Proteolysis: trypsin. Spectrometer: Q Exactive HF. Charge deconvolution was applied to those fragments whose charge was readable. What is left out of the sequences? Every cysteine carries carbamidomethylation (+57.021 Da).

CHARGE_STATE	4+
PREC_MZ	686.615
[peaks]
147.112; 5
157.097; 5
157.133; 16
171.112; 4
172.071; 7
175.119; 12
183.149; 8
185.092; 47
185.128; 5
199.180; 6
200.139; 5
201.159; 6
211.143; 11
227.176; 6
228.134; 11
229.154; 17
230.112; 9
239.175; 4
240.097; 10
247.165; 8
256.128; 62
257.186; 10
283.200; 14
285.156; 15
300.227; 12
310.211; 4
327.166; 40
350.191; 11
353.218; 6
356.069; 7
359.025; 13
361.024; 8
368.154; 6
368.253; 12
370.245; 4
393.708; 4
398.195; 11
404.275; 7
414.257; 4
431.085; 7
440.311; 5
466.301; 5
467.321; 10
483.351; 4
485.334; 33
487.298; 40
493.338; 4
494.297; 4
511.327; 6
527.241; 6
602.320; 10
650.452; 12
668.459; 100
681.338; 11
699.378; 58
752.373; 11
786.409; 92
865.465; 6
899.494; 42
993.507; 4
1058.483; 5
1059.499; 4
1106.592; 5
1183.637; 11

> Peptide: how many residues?
It contains 25 residues.

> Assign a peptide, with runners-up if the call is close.
(ac)-AAAAAEQQQFYLLLGNLLSPDNVVR (confidence 0.99)

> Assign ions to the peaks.
a2 (157.097) | internal-LG (171.112) | internal-GN (172.071) | y1 (175.119) | b2 (185.092) | internal-LL-CO (199.180) | internal-LL (227.176) | a3 (228.134) | b3 (256.128) | internal-LGN (285.156) | b4 (327.166) | y6^2 (350.191) | y7^2 (393.708) | y4 (487.298) | b6 (527.241) | y5 (602.320) | y6 (699.378) | y7 (786.409) | y8 (899.494) | b10 (1058.483) | y11 (1183.637)

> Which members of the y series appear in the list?
y1, y4, y5, y6, y7, y8 and y11.